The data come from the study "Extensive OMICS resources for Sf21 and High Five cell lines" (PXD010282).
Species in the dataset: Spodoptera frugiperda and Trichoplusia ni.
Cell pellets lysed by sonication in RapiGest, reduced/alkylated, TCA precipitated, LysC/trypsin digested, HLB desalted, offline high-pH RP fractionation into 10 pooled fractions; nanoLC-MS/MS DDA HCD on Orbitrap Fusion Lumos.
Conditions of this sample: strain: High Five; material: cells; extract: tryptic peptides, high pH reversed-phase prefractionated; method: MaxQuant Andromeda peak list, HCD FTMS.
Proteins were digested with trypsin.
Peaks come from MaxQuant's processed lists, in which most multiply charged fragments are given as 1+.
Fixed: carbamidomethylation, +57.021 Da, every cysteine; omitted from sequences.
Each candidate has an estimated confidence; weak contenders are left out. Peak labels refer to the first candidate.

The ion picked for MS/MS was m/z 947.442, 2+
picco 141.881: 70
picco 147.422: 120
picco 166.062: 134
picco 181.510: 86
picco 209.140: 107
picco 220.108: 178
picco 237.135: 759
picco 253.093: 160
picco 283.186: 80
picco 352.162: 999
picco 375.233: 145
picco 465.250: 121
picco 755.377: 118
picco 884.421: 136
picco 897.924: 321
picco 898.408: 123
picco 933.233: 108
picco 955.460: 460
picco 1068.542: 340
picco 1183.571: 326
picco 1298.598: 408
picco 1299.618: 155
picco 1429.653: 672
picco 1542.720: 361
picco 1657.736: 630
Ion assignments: [(352.162, "b3"), (237.135, "b2"), (1429.653, "y12"), (1657.736, "y14"), (955.460, "y8"), (1298.598, "y11"), (1542.720, "y13"), (1068.542, "y9"), (1183.571, "y10"), (253.093, "internal HD"), (375.233, "y3"), (884.421, "y7"), (465.250, "b4"), (755.377, "y6"), (209.140, "a2")]
Leading candidate: VHDIMDDIAEQHDISR (99%)
Modifications: none | Formula: C78H124N24O29S | Bond coverage: 10 of 15 | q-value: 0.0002 | Neutral mass: 1892.869 Da